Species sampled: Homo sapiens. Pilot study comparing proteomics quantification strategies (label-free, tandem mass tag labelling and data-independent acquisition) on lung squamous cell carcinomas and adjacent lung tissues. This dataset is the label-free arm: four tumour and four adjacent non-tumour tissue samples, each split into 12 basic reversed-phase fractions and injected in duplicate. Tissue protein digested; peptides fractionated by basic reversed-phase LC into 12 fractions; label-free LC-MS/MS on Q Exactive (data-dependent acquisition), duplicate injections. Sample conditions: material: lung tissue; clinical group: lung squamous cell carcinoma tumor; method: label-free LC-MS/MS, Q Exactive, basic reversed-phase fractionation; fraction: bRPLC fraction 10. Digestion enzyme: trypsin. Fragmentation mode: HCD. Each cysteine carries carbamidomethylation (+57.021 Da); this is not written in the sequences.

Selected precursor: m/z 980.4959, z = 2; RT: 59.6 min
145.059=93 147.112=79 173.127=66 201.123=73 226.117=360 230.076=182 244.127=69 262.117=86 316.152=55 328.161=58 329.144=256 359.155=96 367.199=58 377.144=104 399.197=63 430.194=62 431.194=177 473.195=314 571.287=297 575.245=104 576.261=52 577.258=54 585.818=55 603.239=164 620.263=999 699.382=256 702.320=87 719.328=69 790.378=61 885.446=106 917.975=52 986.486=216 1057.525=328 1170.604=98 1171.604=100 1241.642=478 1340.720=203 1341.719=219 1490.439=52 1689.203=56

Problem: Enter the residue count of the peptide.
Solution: It has 18 residues.

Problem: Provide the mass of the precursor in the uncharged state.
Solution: Evaluating 2 × (m/z − 1.00728) gives 1958.977 Da.

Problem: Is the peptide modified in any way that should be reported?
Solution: Yes, the peptide bears carbamylation on the N-terminus.

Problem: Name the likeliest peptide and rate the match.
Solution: [Carbamyl]-TVDNFVALATGEKGFGYK [99%]

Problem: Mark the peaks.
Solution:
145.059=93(b1) 147.112=79(y1) 173.127=66(unassigned) 201.123=73(unassigned) 226.117=360(b2-18) 230.076=182(int(DN)) 244.127=69(b2) 262.117=86(int(NF)) 316.152=55(unassigned) 328.161=58(unassigned) 329.144=256(int(VDN)) 359.155=96(b3) 367.199=58(y3) 377.144=104(int(DNF)) 399.197=63(unassigned) 430.194=62(unassigned) 431.194=177(unassigned) 473.195=314(b4) 571.287=297(y5) 575.245=104(unassigned) 576.261=52(unassigned) 577.258=54(unassigned) 585.818=55(y11^2) 603.239=164(b5-17) 620.263=999(b5) 699.382=256(y6) 702.320=87(b6-17) 719.328=69(b6) 790.378=61(b7) 885.446=106(y8) 917.975=52(unassigned) 986.486=216(y9) 1057.525=328(y10) 1170.604=98(y11) 1171.604=100(y11 iso1) 1241.642=478(y12) 1340.720=203(y13) 1341.719=219(y13 iso1) 1490.439=52(unassigned) 1689.203=56(unassigned)

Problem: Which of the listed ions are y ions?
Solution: y1, y3, y5, y6, y8, y9, y10, y11, y12 and y13.

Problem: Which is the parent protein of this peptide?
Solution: Peptidyl-prolyl cis-trans isomerase B (PPIB, P23284), residues 72 to 89.

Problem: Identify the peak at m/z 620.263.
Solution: m/z 620.263 represents b5, namely the first 5 residues (TVDNF), charge 1+.

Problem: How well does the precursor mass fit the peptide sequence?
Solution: Calculated m/z: 980.4942; error: +1.8 ppm.